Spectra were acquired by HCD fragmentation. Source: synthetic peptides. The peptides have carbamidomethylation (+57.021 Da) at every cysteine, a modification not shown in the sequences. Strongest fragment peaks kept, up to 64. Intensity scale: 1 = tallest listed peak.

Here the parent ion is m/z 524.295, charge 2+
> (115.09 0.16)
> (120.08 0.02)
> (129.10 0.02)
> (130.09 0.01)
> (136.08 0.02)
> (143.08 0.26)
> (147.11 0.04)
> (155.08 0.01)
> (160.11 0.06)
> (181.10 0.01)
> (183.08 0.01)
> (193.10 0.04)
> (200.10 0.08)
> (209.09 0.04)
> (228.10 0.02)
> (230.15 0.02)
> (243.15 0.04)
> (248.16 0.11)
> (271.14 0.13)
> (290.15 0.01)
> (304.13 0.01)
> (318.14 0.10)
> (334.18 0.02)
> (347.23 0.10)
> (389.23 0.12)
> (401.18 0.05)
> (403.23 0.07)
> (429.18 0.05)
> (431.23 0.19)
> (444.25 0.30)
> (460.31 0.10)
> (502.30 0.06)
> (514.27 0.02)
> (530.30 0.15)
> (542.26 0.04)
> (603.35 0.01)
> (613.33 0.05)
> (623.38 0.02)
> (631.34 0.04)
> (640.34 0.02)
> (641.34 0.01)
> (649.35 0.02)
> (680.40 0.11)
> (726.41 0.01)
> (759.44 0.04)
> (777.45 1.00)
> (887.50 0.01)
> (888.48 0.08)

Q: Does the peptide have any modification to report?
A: No reportable modification.

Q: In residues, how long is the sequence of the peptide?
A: Residues: 10.

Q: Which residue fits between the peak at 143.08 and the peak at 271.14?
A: Delta = 128.06; match: glutamine (Q) (residue mass 128.06).

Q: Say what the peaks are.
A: 147.11 (y1); 248.16 (y2); 347.23 (y3); 460.31 (y4); 623.38 (y5); 680.40 (y6); 777.45 (y7); 389.23 (y7(2+)); 143.08 (b2); 271.14 (b3); 129.10 (y1-H2O); 130.09 (y1-NH3); 230.15 (y2-H2O); 759.44 (y7-H2O); 887.50 (y8-H2O); 888.48 (y8-NH3); 444.25 (y8-H2O(2+)); 115.09 (a2); 243.15 (a3); 155.08 (internal-PG); 200.10 (internal-AQ); 318.14 (internal-PGY); 334.18 (internal-GYL); 431.23 (internal-PGYL); 530.30 (internal-PGYLV); 631.34 (internal-PGYLVT); 136.08 (immonium Y)

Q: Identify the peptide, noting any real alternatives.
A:
1. AAQPGYLVTK (high)